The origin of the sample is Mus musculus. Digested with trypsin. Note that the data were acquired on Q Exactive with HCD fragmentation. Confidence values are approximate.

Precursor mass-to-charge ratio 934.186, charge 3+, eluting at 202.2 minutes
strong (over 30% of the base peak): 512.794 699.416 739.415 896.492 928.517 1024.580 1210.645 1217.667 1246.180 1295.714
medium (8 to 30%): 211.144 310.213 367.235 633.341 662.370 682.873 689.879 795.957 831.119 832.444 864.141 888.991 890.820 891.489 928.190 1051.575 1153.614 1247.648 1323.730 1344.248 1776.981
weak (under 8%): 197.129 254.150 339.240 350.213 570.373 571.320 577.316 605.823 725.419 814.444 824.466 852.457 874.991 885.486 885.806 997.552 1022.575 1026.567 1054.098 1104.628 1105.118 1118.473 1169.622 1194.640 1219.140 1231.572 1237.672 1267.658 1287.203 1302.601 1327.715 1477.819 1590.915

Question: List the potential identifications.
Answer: IPVGPETLGRIMNVIGEPIDERGPIK (99%)

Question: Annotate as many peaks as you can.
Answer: y5 570.373; y6 699.416; y6²⁺ 350.213; y7 814.444; y9 1024.580; y9²⁺ 512.794; y10 1153.614; y10²⁺ 577.316; y11 1210.645; y11²⁺ 605.823; y12 1323.730; y12²⁺ 662.370; y18²⁺ 997.552; y19²⁺ 1054.098; y20²⁺ 1104.628; y22²⁺ 1217.667; y23²⁺ 1246.180; y23³⁺ 831.119; y24²⁺ 1295.714; y24³⁺ 864.141; y25²⁺ 1344.248; y25³⁺ 896.492; b2 211.144; b3 310.213; b4 367.235; b13²⁺ 689.879; b14 1477.819; b14²⁺ 739.415; b15 1590.915; b15²⁺ 795.957; b16²⁺ 824.466; b17 1776.981; b17²⁺ 888.991; b20²⁺ 1051.575; b25²⁺ 1327.715; y3-H2O 339.240; y23-NH3²⁺ 1237.672; y24-NH3²⁺ 1287.203; parent-H2O³⁺ 928.190; parent-NH3³⁺ 928.517; int. PV 197.129; int. PVG 254.150